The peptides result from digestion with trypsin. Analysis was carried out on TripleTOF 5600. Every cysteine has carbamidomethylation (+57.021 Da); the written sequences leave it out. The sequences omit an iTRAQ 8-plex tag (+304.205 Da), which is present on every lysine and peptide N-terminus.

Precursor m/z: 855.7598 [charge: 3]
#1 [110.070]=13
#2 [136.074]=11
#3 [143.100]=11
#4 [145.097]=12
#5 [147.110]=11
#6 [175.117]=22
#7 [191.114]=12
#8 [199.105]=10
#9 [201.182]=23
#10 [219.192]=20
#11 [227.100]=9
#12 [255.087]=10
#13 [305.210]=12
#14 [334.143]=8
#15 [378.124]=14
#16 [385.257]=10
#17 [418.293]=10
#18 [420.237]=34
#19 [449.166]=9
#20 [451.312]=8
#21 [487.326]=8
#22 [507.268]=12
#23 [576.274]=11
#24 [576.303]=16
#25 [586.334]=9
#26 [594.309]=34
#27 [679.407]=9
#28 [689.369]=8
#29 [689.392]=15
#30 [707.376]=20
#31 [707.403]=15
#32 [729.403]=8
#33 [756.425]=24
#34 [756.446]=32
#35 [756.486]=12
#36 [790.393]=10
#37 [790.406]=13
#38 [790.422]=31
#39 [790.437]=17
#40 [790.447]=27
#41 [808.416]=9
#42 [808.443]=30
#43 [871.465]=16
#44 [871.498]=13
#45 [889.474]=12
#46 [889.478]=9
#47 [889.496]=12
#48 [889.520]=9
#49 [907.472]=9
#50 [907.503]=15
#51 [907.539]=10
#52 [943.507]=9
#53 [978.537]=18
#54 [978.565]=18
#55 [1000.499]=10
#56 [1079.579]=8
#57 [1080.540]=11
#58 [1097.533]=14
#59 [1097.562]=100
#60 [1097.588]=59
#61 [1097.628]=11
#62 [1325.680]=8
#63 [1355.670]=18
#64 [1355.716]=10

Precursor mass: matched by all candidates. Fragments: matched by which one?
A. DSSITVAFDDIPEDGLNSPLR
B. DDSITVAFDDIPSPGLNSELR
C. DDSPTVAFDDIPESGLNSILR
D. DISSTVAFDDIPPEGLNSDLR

A, namely DSSITVAFDDIPEDGLNSPLR. Number of matched b and y ions: 16 for A, 2 for B, 2 for C and 10 for D.

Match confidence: almost certain
Assigned peaks: y10 1097.562; b1 420.237; b3 594.309; y7 756.446; b5-H2O 790.422; b5 808.443; y1 175.117; b4 707.376; b10 1355.670; b7 978.537; y8 871.465; b3-H2O 576.303; b6 907.503; b2 507.268; b6-H2O 889.496; y10-NH3 1080.540; y9 1000.499; y3 385.257; y5 586.334; internal AFDD 449.166; internal AFD 334.143; y12 1325.680; b4-H2O 689.369